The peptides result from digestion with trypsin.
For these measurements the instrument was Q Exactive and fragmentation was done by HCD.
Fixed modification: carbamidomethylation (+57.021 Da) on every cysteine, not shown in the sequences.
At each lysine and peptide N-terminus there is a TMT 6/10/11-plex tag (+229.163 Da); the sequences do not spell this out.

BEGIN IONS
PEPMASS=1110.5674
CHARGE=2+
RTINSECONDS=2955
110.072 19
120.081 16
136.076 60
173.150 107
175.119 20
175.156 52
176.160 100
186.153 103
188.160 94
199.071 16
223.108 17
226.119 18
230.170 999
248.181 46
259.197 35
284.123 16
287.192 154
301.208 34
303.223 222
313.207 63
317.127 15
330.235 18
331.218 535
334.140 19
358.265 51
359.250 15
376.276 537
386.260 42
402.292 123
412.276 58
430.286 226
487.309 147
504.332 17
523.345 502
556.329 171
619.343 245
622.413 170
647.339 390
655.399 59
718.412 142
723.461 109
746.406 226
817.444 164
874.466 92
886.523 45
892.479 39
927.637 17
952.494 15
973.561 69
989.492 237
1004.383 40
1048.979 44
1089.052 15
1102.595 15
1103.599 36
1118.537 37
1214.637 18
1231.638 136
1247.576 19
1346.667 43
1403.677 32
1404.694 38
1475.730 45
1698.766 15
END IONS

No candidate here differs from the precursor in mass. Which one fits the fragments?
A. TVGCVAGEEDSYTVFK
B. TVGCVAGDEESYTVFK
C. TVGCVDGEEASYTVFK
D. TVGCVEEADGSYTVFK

B - TVGCVAGDEESYTVFK. Matched ions (b and y): 16 for A, 20 for B, 12 for C and 12 for D.

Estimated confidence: 0.99
Peak labels: 376.276 y1, 523.345 y2, 622.413 y3, 723.461 y4, 886.523 y5, 973.561 y6, 1102.595 y7, 1231.638 y8, 1346.667 y9, 1403.677 y10, 331.218 b1, 430.286 b2, 487.309 b3, 647.339 b4, 746.406 b5, 817.444 b6, 874.466 b7, 989.492 b8, 1118.537 b9, 1247.576 b10, 358.265 y1-H2O, 359.250 y1-NH3, 412.276 b2-H2O, 303.223 a1, 402.292 a2, 619.343 a4, 718.412 a5, 317.127 internal VGC, 120.081 F immonium, 136.076 Y immonium, 230.170 tag ion